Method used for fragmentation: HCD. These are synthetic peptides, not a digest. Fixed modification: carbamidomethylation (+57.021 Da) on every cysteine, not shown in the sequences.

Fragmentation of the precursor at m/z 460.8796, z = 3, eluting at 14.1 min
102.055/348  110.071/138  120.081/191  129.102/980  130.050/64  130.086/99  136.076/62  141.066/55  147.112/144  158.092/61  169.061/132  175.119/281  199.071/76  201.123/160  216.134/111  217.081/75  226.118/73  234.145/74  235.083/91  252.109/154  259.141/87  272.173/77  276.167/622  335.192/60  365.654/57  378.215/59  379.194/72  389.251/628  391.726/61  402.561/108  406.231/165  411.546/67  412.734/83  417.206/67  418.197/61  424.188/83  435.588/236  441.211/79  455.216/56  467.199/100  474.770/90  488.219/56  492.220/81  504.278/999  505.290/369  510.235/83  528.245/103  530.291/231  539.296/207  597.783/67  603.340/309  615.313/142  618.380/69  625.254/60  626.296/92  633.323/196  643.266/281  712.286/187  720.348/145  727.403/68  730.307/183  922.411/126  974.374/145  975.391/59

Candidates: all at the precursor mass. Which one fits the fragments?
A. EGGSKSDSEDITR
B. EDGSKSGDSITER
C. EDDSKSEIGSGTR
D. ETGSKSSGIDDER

Option A. Matched b and y ion counts: 10 for A, 3 for B, 3 for C and 2 for D.

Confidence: confident
Peak assignments:
m/z 102.06: a1
m/z 158.09: y1-NH3
m/z 169.06: b2-H2O
m/z 175.12: y1
m/z 199.07: internal SE-H2O
m/z 216.13: internal SK
m/z 217.08: internal SE
m/z 259.14: y2-NH3
m/z 276.17: y2
m/z 365.65: b8-H2O^2
m/z 389.25: y3
m/z 418.20: y7^2
m/z 441.21: b5-H2O
m/z 504.28: y4
m/z 528.25: b6-H2O
m/z 597.78: y11^2
m/z 615.31: y5-H2O
m/z 626.30: y12^2
m/z 633.32: y5
m/z 643.27: b7-H2O
m/z 720.35: y6
m/z 730.31: b8-H2O
m/z 922.41: y8
m/z 974.37: b10-H2O